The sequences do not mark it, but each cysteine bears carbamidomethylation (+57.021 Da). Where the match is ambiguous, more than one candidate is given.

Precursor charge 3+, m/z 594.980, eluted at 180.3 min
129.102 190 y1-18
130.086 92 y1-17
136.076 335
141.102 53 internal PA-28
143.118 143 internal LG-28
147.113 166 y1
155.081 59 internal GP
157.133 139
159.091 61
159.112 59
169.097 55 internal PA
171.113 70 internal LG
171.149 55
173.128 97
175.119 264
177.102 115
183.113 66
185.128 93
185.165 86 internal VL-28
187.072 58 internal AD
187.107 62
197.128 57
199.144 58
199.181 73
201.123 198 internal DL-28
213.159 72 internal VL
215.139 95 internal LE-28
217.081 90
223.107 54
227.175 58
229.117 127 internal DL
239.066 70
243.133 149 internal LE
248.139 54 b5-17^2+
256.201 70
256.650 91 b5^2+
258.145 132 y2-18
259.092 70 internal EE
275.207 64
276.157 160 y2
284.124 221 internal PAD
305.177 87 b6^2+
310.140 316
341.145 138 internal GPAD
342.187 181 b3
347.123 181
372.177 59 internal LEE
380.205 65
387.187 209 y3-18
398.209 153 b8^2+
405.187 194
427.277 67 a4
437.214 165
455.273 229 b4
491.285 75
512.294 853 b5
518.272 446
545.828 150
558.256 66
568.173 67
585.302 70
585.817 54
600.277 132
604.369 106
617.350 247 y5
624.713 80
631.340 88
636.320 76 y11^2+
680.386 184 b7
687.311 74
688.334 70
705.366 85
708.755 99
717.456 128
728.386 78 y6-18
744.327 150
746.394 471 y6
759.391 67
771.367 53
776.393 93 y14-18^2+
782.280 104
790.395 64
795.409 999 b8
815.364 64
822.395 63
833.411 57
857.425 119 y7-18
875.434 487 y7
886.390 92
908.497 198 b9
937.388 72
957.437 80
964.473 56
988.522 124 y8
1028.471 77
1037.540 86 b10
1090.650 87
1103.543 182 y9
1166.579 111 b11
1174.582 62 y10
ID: RGQLGPADLEEVLEEK
Confidence: very high
Modified residues: none; Formula: C76H127N21O28; Calculated monoisotopic mass: 1781.9159 Da; Bond coverage: 11 of 15; Measured neutral mass: 1781.918 Da; Order taken from the database: R1-Q3, V12-E14

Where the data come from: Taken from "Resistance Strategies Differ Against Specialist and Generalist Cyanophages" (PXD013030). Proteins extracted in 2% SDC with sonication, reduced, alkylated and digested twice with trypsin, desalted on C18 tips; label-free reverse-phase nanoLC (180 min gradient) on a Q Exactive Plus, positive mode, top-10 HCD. Sample details: organism: Synechococcus; treatment: uninfected. Protein cleavage by trypsin. The fragments were produced by HCD.